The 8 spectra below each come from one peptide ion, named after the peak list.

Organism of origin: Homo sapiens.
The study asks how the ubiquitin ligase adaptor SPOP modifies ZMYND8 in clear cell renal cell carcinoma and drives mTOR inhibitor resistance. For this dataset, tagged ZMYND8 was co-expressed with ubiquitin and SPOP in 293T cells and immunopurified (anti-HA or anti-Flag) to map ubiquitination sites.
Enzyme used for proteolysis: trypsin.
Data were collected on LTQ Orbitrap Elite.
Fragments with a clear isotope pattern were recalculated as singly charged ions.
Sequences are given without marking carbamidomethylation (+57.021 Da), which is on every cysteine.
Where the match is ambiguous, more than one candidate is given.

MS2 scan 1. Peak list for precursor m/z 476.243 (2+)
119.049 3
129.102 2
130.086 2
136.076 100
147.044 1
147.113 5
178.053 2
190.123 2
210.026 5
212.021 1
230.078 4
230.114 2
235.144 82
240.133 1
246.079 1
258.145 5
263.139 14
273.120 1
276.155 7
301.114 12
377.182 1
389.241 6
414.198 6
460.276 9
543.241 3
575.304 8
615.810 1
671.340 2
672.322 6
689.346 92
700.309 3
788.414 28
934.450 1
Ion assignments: y1-H2O = 129.102 | y1-NH3 = 130.086 | imm Y = 136.076 | y1 = 147.113 | int. ND = 230.078 | a2 = 235.144 | y2-H2O = 258.145 | b2 = 263.139 | y2 = 276.155 | int. NDA = 301.114 | b3 = 377.182 | y3 = 389.241 | int. NDAL = 414.198 | y4 = 460.276 | y5 = 575.304 | y6-H2O = 671.340 | y6-NH3 = 672.322 | y6 = 689.346 | y7 = 788.414
Proposed peptide: YVNDALEK
Conf.: near certain, 99%
Runners-up: none in contention
Molecular formula: C42H66N10O15
Calculated mass: 950.4709 Da
Protein match: RNA-splicing ligase RtcB homolog (RTCB, Q9Y3I0)
Stretches of unproven order: none

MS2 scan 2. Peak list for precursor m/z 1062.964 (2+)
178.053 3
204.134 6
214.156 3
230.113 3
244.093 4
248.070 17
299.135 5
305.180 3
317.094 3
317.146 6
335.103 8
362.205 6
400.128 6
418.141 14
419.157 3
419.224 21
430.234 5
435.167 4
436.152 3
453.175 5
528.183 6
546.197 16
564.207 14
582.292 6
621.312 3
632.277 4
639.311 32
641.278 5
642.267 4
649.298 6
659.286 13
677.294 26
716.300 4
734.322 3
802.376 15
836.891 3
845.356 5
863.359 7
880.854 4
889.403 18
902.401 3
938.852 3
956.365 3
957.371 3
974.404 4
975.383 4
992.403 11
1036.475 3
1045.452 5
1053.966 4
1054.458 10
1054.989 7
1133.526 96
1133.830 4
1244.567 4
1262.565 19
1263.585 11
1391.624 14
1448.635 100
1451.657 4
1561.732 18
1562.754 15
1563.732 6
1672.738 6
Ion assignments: y2 = 204.134 | int. TQ = 230.113 | b2 = 248.070 | int. STQ-H2O = 299.135 | y3 = 305.180 | b3-H2O = 317.094 | int. STQ = 317.146 | b3 = 335.103 | y4 = 362.205 | b4-H2O = 418.141 | y5 = 419.224 | int. STQL = 430.234 | b4 = 436.152 | b5-H2O = 546.197 | b5 = 564.207 | y6 = 582.292 | y7 = 639.311 | a6 = 649.298 | b6-H2O = 659.286 | b6 = 677.294 | b7-H2O = 716.300 | b7 = 734.322 | y8 = 802.376 | y16-NH3^2 = 836.891 | b8-H2O = 845.356 | b8 = 863.359 | y9 = 889.403 | b9-H2O = 974.404 | b9-NH3 = 975.383 | b9 = 992.403 | y10 = 1036.475 | parent-H2O^2 = 1053.966 | parent-NH3^2 = 1054.458 | y11 = 1133.526 | y12-H2O = 1244.567 | y12 = 1262.565 | y13 = 1391.624 | y14 = 1448.635 | y15 = 1561.732 | y16-NH3 = 1672.738
Proposed peptide: SCSTQLGEEPFSYGYGGTGK
Conf.: near certain, 99%
Runners-up: none in contention
Molecular formula: C91H133N23O34S
Calculated mass: 2123.9106 Da
Protein match: Heterogeneous nuclear ribonucleoprotein U-like protein 1 (HNRNPUL1, Q9BUJ2)
Stretches of unproven order: S1-C2, G19-K20

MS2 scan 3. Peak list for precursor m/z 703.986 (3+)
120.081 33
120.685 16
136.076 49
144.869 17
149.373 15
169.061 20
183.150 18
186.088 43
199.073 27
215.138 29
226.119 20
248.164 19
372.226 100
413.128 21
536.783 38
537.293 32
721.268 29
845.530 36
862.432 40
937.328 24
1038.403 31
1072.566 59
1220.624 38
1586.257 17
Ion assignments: imm F = 120.081 | imm Y = 136.076 | int. PQ = 226.119 | y3 = 372.226 | y9^2 = 536.783 | b6 = 721.268 | y7 = 862.432 | b8 = 937.328 | b9 = 1038.403 | y9 = 1072.566
Proposed peptide: HMSDSYSETPLEDFVPQK
Conf.: very likely, 90%
Runners-up: none in contention
Molecular formula: C92H136N22O33S
Calculated mass: 2108.9361 Da
Protein match: Protein RRP5 homolog (PDCD11, Q14690)
Stretches of unproven order: H1-Y6, S7-E8, P10-L11, E12-V15, P16-K18

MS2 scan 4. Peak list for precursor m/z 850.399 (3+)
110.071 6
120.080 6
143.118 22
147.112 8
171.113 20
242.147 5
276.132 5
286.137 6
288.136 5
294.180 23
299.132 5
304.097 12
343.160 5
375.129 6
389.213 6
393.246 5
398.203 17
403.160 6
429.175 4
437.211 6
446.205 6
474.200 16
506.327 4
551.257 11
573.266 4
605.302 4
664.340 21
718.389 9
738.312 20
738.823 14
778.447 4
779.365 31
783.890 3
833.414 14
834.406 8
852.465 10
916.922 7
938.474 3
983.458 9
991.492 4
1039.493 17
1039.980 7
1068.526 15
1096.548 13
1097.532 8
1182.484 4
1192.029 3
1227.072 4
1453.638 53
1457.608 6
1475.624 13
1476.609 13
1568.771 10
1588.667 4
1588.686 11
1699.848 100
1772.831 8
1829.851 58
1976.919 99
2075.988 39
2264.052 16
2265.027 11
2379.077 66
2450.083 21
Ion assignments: imm F = 120.080 | a2 = 143.118 | y1 = 147.112 | b2 = 171.113 | int. QL = 242.147 | int. FGA = 276.132 | b3 = 286.137 | int. GMV = 288.136 | y2 = 294.180 | int. DGM = 304.097 | b4 = 343.160 | int. ADGM = 375.129 | y3 = 393.246 | a5 = 446.205 | b5 = 474.200 | y4 = 506.327 | b6 = 573.266 | y12^2 = 738.312 | y7 = 778.447 | y8 = 938.474 | y12-H2O = 1457.608 | y12 = 1475.624 | y13 = 1588.686 | y15 = 1772.831 | y16 = 1829.851 | y17 = 1976.919 | y18 = 2075.988 | y20 = 2264.052 | y21 = 2379.077 | y22 = 2450.083
Proposed peptide: VADGMVFGALLPCEECSGQLVFK + a sodium ion in place of a proton (+21.982 Da) (site open)
Conf.: very likely, 90%
Runners-up: none in contention
Protein match: Poly [ADP-ribose] polymerase 1 (PARP1, P09874)

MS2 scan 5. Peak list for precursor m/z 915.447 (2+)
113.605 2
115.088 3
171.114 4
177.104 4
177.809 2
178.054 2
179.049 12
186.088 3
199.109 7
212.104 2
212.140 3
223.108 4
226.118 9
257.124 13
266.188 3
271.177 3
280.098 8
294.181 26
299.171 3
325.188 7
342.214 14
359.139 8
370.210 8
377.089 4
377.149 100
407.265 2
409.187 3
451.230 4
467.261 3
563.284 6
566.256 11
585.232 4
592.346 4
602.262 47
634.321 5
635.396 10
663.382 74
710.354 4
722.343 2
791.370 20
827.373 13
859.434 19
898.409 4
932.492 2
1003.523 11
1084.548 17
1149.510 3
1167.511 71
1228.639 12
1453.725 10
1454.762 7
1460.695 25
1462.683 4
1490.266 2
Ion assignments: b2 = 171.114 | y1 = 179.049 | int. GGA = 186.088 | int. PT = 199.109 | int. PQ = 226.118 | int. GGAA = 257.124 | a4 = 271.177 | y2 = 280.098 | int. PPV = 294.181 | b4 = 299.171 | a5 = 342.214 | y3-H2O = 359.139 | b5 = 370.210 | y3 = 377.149 | int. PQPQ = 451.230 | b6 = 467.261 | int. PPVPGD = 563.284 | int. PGDAPQ = 566.256 | y5-NH3 = 585.232 | y5 = 602.262 | b8 = 663.382 | y7 = 827.373 | y8 = 898.409 | b11 = 932.492 | b12 = 1003.523 | y11-H2O = 1149.510 | y11 = 1167.511 | b14 = 1228.639 | b16 = 1453.725 | y14 = 1460.695
Proposed peptide: LGGAAPPVPGDAPQPQPTC
Conf.: near certain, 99%
Runners-up: none in contention
Molecular formula: C79H124N22O26S
Calculated mass: 1828.8778 Da
Protein match: Isoform 2 of Myc-associated zinc finger protein (MAZ, P56270-2)
Stretches of unproven order: L1-G2, G3-A4, P7-V8, P9-D11, P13-Q14, P15-Q16

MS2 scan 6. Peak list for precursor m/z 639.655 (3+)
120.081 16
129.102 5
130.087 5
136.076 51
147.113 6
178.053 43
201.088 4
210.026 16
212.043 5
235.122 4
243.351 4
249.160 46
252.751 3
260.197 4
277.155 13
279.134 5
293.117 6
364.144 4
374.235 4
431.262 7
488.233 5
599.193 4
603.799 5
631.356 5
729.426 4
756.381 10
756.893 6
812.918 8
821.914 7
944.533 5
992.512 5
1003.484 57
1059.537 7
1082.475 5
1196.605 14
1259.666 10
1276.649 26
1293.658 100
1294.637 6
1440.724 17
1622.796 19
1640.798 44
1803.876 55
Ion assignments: imm F = 120.081 | y1-H2O = 129.102 | y1-NH3 = 130.087 | imm Y = 136.076 | y1 = 147.113 | int. EA = 201.088 | a2 = 249.160 | y2 = 260.197 | b2 = 277.155 | y4 = 431.262 | y7 = 729.426 | y14^2 = 756.381 | y10 = 1059.537 | y11 = 1196.605 | y12 = 1293.658 | y13 = 1440.724 | y15-H2O = 1622.796 | y15 = 1640.798 | y16 = 1803.876
Proposed peptide: IYEAFPHDSQLGQGNLK
Conf.: near certain, 99%
Runners-up: none in contention
Molecular formula: C86H129N23O27
Calculated mass: 1915.9428 Da
Protein match: Cleavage and polyadenylation specificity factor subunit 1 (CPSF1, Q10570)
Stretches of unproven order: D8-Q10, L11-Q13, G14-N15

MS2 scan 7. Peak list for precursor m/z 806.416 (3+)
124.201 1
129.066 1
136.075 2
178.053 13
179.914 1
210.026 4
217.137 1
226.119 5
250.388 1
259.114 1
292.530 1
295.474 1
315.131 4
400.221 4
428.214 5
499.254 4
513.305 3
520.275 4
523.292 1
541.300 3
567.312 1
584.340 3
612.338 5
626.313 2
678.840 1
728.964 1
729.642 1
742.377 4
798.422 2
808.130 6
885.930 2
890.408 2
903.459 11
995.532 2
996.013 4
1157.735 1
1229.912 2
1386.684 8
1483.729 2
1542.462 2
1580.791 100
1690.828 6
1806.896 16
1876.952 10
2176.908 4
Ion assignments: b2 = 129.066 | int. PQ = 226.119 | b4 = 315.131 | a5 = 400.221 | b5 = 428.214 | a6 = 513.305 | b6-H2O = 523.292 | b6 = 541.300 | a7 = 584.340 | b7 = 612.338 | y14^2 = 742.377 | y17^2 = 903.459 | y19^2 = 995.532 | y13 = 1386.684 | y14 = 1483.729 | y15 = 1580.791 | y16-H2O = 1690.828 | y18 = 1876.952
Proposed peptide: GAEGILAPQPPPPQQHQERPGAAA
Conf.: very likely, 90%
Runners-up: none in contention
Molecular formula: C105H165N33O33
Calculated mass: 2416.2248 Da
Protein match: Ataxin-2-like protein (ATXN2L, Q8WWM7)
Stretches of unproven order: G1-A2, E3-G4, P8-Q9, P12-A24

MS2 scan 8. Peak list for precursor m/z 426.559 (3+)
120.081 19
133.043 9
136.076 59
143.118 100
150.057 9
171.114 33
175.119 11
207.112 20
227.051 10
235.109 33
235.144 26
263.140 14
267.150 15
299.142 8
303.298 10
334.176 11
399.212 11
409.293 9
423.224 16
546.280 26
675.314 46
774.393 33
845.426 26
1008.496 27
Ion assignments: imm F = 120.081 | imm Y = 136.076 | a2 = 143.118 | b2 = 171.114 | y1 = 175.119 | int. YA-CO = 207.112 | int. YA = 235.109 | int. VY-CO = 235.144 | int. VY = 263.140 | int. VYA = 334.176 | y3 = 399.212 | y7^2 = 423.224 | y4 = 546.280 | y6 = 774.393 | y7 = 845.426 | y8 = 1008.496
Proposed peptide: GLVYAVEFSHR
Conf.: near certain, 99%
Runners-up: none in contention
Molecular formula: C59H88N16O16
Calculated mass: 1276.6564 Da
Stretches of unproven order: G1-L2, V6-E7, S9-H10